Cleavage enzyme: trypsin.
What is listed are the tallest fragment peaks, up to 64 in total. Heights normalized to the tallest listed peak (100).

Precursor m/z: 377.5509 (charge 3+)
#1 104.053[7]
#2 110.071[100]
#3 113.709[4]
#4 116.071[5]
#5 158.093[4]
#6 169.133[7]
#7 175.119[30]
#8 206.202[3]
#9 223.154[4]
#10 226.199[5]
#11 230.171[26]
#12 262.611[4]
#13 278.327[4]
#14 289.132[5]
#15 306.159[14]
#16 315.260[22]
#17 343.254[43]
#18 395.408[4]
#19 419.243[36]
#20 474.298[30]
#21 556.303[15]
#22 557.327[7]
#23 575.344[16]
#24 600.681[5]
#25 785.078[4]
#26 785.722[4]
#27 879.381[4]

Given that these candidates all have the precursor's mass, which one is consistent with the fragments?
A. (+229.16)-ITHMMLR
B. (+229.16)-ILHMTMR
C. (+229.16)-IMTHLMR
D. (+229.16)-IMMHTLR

Answer C: (+229.16)-IMTHLMR. Match counts for b and y ions: 3 for A, 3 for B, 7 for C and 3 for D.

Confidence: high
Peak annotations:
175.12 y1
306.16 y2
419.24 y3
556.30 y4
343.25 b1
474.30 b2
575.34 b3
158.09 y1-NH3
289.13 y2-NH3
557.33 b3-H2O
315.26 a1
104.05 immonium M
110.07 immonium H
230.17 tag ion